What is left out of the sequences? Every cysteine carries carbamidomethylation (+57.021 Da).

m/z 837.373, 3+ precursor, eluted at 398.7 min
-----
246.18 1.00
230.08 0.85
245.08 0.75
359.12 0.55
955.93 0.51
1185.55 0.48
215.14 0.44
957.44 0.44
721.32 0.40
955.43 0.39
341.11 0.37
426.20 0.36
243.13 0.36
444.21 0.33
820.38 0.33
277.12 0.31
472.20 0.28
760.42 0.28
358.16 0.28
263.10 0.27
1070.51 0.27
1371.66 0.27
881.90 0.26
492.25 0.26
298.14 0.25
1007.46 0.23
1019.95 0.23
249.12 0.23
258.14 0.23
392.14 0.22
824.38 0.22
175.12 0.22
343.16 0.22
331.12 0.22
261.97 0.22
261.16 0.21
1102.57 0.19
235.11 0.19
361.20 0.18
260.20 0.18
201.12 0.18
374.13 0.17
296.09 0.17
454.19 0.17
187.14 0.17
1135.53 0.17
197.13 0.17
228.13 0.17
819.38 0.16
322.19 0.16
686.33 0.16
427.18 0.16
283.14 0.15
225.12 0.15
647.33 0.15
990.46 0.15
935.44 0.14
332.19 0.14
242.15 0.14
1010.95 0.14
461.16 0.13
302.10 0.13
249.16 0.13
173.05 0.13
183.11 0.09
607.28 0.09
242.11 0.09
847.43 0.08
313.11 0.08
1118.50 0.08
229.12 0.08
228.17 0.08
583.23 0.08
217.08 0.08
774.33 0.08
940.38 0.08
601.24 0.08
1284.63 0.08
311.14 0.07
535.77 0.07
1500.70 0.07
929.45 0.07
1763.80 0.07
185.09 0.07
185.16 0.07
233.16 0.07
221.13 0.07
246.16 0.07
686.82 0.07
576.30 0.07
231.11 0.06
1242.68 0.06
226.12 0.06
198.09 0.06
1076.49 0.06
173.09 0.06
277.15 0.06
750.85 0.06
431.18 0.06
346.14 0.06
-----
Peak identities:
| m/z | ion |
|---|---|
| 228.17 | y2-18 |
| 230.08 | b3 |
| 246.18 | y2 |
| 302.10 | int GDE |
| 331.12 | a4 |
| 341.11 | b4-18 |
| 358.16 | int DEL |
| 359.12 | b4 |
| 361.20 | y3 |
| 374.13 | int EFD-18 |
| 392.14 | int EFD |
| 444.21 | a5 |
| 454.19 | b5-18 |
| 472.20 | b5 |
| 492.25 | y4 |
| 535.77 | y9(2+) |
| 583.23 | b6-18 |
| 601.24 | b6 |
| 607.28 | y5 |
| 686.33 | y12(2+) |
| 721.32 | y6 |
| 750.85 | y13(2+) |
| 820.38 | y7 |
| 824.38 | y14(2+) |
| 881.90 | y15(2+) |
| 955.43 | y16(2+) |
| 955.93 | y16(2+) 13C |
| 957.44 | y8 |
| 1010.95 | y17-18(2+) |
| 1019.95 | y17(2+) |
| 1076.49 | y18(2+) |
| 1185.55 | y10 |
| 1284.63 | y11 |
| 1371.66 | y12 |
| 1500.70 | y13 |
Candidates, best first: {"GGDELEFDFESVDLHVNDMDVK": "99%"}
From protein: 10-formyltetrahydrofolate dehydrogenase (TRIADDRAFT_37496, B3RUH8)
Precursor neutral mass: 2509.097 Da

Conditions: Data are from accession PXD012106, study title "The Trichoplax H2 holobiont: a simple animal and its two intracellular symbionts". Sample origin: Trichoplax sp. H2. The sample: material: whole animals. Digestion enzyme: trypsin. The spectra come from Q Exactive, and fragmentation was by HCD.